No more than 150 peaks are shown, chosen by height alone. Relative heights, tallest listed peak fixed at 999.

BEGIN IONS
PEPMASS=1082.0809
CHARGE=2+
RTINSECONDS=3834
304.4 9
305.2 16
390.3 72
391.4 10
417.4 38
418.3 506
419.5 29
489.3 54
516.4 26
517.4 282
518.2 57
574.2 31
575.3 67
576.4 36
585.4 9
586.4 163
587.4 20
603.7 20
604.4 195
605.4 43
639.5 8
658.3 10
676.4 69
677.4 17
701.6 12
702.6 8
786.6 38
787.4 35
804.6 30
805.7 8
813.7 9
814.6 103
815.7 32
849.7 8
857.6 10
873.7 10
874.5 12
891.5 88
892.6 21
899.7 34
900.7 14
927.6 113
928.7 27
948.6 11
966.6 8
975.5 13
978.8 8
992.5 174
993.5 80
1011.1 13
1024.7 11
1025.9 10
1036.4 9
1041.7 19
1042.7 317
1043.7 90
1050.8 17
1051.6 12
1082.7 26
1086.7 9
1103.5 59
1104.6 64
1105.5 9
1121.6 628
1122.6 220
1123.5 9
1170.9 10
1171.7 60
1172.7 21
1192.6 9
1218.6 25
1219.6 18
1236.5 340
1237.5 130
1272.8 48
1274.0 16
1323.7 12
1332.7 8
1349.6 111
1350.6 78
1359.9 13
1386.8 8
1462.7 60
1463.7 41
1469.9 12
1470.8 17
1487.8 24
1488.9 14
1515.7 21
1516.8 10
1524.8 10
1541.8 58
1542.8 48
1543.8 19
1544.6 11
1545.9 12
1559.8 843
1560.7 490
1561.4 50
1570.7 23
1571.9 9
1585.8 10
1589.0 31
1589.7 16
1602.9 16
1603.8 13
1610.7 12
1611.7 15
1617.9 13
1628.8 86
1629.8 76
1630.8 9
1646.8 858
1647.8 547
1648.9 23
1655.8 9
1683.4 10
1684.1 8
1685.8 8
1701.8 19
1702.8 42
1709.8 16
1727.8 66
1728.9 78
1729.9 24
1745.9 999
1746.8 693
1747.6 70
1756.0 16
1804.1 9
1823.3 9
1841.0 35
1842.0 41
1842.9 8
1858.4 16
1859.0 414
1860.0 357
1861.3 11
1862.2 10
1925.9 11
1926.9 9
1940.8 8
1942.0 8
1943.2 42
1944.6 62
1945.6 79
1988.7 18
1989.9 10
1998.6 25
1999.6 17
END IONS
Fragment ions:
390.3: a1
418.3: b1
419.5: b1 13C
489.3: a2
517.4: b2
518.2: y5
575.3: y6
586.4: b3-H2O
587.4: b3-H2O 13C
604.4: b3
605.4: b3 13C
676.4: y7
677.4: y7 13C
786.6: a5
804.6: y8
805.7: y8 13C
814.6: b5
815.7: b5 13C
891.5: y9
892.6: y9 13C
899.7: a6
927.6: b6
928.7: b6 13C
992.5: y10
993.5: y10 13C
1042.7: b7
1043.7: b7 13C
1103.5: y11-H2O
1104.6: y11-NH3
1105.5: y11-NH3 13C
1121.6: y11
1122.6: y11 13C
1171.7: b8
1172.7: b8 13C
1218.6: y12-H2O
1236.5: y12
1237.5: y12 13C
1272.8: b9
1274.0: b9 13C
1349.6: y13
1350.6: y13 13C
1462.7: y14
1463.7: y14 13C
1487.8: b11
1488.9: b11 13C
1541.8: y15-H2O
1559.8: y15
1560.7: y15 13C
1589.0: b12
1628.8: y16-H2O
1646.8: y16
1647.8: y16 13C
1702.8: b14
1727.8: y17-H2O
1728.9: y17-NH3
1729.9: y17-NH3 13C
1745.9: y17
1746.8: y17 13C
Call: [+304.2054]-IVSPLIDETSQTGGTGQR [0.99]
Mods: an iTRAQ 8-plex tag on the N-terminus | Monoisotopic mass: 2162.1486 Da | Precursor error: -0.6 ppm | Matched intensity: 80% | Cleavages seen: 14 of 17 | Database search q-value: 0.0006 | Protein match: Dual specificity calcium/calmodulin-dependent 3',5'-cyclic nucleotide phosphodiesterase 1C (Pde1c, Q63421) | Observed mass: 2162.147 Da

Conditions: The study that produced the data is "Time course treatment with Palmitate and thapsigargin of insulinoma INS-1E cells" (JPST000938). The sample was obtained from Rattus rattus. Sample conditions: material: INS-1E insulinoma cells; strain: INS-1E. Digestion enzyme: trypsin. Instrument: LTQ Orbitrap Velos (fragmentation by CID). Fragment masses are of low resolution, good to about 0.5 m/z.